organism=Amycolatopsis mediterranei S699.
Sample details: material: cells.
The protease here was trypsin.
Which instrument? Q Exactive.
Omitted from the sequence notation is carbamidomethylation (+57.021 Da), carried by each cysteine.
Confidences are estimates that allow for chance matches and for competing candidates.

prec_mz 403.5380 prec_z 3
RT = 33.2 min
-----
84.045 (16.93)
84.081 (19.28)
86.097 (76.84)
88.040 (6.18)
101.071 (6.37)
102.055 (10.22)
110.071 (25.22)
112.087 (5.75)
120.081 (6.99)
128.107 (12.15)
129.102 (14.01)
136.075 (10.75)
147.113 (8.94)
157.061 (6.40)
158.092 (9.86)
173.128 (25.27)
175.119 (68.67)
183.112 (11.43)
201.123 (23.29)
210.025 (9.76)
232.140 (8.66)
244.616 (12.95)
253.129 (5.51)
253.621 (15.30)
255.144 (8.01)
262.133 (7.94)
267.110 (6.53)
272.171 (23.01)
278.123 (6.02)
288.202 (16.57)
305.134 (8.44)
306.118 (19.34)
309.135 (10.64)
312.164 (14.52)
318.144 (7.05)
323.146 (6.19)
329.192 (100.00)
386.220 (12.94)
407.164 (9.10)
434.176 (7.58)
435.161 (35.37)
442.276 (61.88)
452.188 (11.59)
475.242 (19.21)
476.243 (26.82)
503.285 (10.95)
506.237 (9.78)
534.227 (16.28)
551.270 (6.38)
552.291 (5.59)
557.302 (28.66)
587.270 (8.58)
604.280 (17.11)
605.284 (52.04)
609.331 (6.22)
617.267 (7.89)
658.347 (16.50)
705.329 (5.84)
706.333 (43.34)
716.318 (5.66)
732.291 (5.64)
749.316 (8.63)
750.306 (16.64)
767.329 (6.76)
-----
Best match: QGHEVTDIGPR
Probability: 0.99
PTMs: none; Elemental formula: C50H81N17O18; Calculated monoisotopic mass: 1207.5945 Da; Share of listed intensity explained: 62%; Cleavages seen: 8 of 10; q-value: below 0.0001; Precursor neutral mass: 1207.592 Da; Residues the ladder does not order: Q1-H3
Assigned peaks: [(84.05, "immonium E-H2O"), (86.10, "immonium L/I"), (88.04, "immonium D"), (101.07, "a1"), (102.06, "immonium E"), (110.07, "immonium H"), (112.09, "immonium R-NH3"), (158.09, "a2"), (173.13, "internal VT-CO"), (175.12, "y1"), (183.11, "internal VT-H2O"), (201.12, "internal VT"), (255.14, "y2-NH3"), (267.11, "internal HE"), (272.17, "y2"), (305.13, "b3-H2O"), (306.12, "b3-NH3"), (312.16, "y3-NH3"), (318.14, "b6-NH3^2+"), (323.15, "b3"), (329.19, "y3"), (434.18, "b4-H2O"), (435.16, "b4-NH3"), (442.28, "y4"), (452.19, "b4"), (534.23, "b5-NH3"), (557.30, "y5"), (658.35, "y6"), (749.32, "b7-H2O"), (750.31, "b7-NH3"), (767.33, "b7")]